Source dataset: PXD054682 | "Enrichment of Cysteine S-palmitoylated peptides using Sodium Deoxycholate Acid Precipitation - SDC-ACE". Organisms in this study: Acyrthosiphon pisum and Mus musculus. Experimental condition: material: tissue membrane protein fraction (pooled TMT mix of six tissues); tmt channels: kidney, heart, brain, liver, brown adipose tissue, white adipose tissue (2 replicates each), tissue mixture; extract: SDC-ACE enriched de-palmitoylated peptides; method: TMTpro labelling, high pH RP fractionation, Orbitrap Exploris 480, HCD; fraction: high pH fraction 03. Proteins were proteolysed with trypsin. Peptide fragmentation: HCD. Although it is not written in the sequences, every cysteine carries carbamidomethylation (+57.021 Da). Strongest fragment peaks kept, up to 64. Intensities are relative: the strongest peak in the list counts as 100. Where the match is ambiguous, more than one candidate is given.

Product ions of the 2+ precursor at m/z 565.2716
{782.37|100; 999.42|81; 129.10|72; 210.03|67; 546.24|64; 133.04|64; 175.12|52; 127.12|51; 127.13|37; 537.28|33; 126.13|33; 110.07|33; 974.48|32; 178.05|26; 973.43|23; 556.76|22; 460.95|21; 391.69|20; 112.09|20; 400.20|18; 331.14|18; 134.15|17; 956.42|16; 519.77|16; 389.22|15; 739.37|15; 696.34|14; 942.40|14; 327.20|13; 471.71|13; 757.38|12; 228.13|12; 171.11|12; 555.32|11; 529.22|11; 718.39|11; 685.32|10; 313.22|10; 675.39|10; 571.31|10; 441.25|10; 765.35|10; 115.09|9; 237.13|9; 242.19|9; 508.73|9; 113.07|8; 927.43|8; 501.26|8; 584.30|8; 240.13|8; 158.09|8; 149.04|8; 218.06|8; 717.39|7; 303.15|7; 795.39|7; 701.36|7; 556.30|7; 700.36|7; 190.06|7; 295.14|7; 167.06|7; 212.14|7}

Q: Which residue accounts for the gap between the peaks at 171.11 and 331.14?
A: A residue mass of 160.03, that of cysteine (C) with carbamidomethylation, matches the observed gap of 160.03.

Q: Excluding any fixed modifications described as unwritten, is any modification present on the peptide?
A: None.

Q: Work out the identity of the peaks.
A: 175.12 [y1]; 546.24 [y4]; 400.20 [y6++]; 508.73 [y8++]; 171.11 [b2]; 331.14 [b3]; 584.30 [b5]; 795.39 [b7]; 158.09 [y1-NH3]; 529.22 [y4-NH3]; 685.32 [y5-NH3]; 782.37 [y6-NH3]; 391.69 [y6-NH3++]; 942.40 [y7-NH3]; 471.71 [y7-NH3++]; 999.42 [y8-NH3]; 303.15 [a3]; 556.30 [a5]; 556.76 [parent-NH3++]; 112.09 [immonium R-NH3]; 133.04 [immonium C(cam)]

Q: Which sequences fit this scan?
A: IGCPRPNCR
Probability correct: 99%